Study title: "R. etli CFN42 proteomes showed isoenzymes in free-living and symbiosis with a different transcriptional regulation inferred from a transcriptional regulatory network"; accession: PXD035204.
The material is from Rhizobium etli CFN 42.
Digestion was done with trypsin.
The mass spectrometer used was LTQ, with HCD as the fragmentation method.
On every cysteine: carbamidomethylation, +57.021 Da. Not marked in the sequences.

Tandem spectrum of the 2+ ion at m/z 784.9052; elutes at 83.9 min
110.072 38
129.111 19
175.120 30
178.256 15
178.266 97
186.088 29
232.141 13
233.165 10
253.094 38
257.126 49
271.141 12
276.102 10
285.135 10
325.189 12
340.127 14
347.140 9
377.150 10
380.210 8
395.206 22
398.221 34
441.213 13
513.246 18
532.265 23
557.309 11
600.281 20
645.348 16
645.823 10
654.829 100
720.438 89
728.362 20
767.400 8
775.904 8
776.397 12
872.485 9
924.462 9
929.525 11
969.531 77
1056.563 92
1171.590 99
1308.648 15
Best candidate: LFHDSPNILHYGR
Conf.: 0.99
PTMs: none
Formula: C72H105N21O19
Calculated mass: 1567.7896 Da
Error: +4.0 ppm
Source protein: Methionine aminopeptidase (map1, Q2K945)
Location: 189-201
Measured neutral mass: 1567.796 Da
Order not fixed by the main ion series: N7-I8
Peak assignments:
175.12: y1
232.14: y2
395.21: y3
532.27: y4
645.35: y5
872.49: y7
969.53: y8
1056.56: y9
1171.59: y10
1308.65: y11
654.83: y11^2
728.36: y12^2
398.22: b3
513.25: b4
600.28: b5
924.46: b8
645.82: y11-18^2
380.21: b3-18
233.17: a2
775.90: p-18^2
776.40: p-17^2
253.09: HD internal
285.14: FH internal
325.19: PNI internal
340.13: HDS internal
110.07: Imm-H